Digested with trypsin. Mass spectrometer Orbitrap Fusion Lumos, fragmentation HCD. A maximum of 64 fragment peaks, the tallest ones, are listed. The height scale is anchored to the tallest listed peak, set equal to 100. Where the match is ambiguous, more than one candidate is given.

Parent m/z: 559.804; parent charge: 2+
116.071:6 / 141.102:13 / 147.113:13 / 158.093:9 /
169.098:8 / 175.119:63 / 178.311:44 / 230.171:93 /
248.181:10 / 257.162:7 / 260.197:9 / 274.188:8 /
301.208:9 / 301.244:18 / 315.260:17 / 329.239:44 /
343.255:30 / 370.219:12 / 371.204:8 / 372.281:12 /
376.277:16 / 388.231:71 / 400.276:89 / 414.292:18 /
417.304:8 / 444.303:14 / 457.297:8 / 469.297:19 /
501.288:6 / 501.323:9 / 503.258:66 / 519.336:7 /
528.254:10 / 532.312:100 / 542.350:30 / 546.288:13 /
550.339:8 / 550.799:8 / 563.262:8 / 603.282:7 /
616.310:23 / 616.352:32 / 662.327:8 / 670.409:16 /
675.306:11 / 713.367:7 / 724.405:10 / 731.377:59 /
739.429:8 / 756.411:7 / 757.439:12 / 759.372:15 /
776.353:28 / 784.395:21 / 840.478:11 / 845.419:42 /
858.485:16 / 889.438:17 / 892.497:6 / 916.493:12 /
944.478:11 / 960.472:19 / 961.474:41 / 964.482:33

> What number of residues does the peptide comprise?
The peptide is 8 residues long.

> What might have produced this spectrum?
#1 (+229.16)-LTGN(+0.98)DNVR | confident, 99%

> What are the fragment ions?
175.12 y1 | 274.19 y2 | 388.23 y3 | 503.26 y4 | 675.31 y6 | 776.35 y7 | 343.26 b1 | 444.30 b2 | 501.32 b3 | 616.35 b4 | 731.38 b5 | 845.42 b6 | 158.09 y1-NH3 | 257.16 y2-NH3 | 370.22 y3-H2O | 371.20 y3-NH3 | 713.37 b5-H2O | 315.26 a1 | 550.80 precursor-H2O^2 | 230.17 intact tag

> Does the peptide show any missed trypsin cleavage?
Zero missed sites.

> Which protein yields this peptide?
Nuclear transport factor 2 (NTF2, Q9FME2), residues 99 to 106 (other genes whose proteins hold it: 2).

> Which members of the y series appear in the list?
y1, y2, y3, y4, y6 and y7.

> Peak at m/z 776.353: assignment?
mz=776.353; ion=y7; description=the last 7 residues (TGNDNVR), charge 1+